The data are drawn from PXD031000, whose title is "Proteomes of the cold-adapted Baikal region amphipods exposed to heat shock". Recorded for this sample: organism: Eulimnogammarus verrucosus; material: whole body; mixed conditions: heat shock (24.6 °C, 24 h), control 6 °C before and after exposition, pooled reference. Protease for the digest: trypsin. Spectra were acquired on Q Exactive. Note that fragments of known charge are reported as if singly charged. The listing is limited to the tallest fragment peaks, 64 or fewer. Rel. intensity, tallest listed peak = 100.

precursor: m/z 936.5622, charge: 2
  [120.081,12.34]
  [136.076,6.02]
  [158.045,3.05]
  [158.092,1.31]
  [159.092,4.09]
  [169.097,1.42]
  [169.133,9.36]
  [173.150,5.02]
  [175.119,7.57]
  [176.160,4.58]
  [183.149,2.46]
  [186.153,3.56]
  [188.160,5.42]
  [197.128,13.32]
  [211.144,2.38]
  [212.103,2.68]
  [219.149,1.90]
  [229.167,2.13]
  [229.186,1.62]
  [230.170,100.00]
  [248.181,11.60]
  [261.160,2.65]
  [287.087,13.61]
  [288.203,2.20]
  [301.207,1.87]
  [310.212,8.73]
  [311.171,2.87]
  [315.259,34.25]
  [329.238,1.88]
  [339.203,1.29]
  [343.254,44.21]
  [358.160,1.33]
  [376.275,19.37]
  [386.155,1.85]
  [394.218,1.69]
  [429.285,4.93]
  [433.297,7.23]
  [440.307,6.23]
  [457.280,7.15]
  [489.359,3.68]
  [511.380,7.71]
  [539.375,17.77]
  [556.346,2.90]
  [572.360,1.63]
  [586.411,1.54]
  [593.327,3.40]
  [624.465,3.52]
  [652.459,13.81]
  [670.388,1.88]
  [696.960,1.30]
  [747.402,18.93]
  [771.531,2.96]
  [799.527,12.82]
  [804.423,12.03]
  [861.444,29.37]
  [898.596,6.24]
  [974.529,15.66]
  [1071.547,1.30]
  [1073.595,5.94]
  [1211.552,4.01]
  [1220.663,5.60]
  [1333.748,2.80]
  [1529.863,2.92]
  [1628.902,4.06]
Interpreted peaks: 376.275 y1 +K[TMT6plex], 433.297 y2 +G, 593.327 y3 +C[Carbamidomethyl], 747.402 y5 +PG, 804.423 y6 +G, 861.444 y7 +G, 974.529 y8 +L, 1073.595 y9 +V, 1220.663 y10 +F, 1333.748 y11 +I, 1529.863 y13 +PV, 343.254 b1 +[TMT6plex]-L, 440.307 b2 +P, 539.375 b3 +V, 652.459 b4 +I, 799.527 b5 +F, 898.596 b6 +V, 315.259 a1, 511.380 a3, 624.465 a4, 771.531 a5, 169.133 internal PV-CO, 197.128 internal PV, 212.103 internal GGP, 261.160 internal IF, 310.212 internal PVI, 457.280 internal PVIF, 556.346 internal PVIFV, 120.081 immonium F, 230.170 whole tag
Leading candidate: [TMT6plex]-LPVIFVLGGPGC[Carbamidomethyl]GK[TMT6plex]
Certainty: 99%
Other possibilities: nothing close
Mods: a TMT 6/10/11-plex tag on the N-terminus, carbamidomethylation on C12 and a TMT 6/10/11-plex tag on K14; Elemental formula: C82[13C]8H148N18[15N]2O20S; Cleavages seen: 12 of 13; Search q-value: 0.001; Observed mass: 1871.110 Da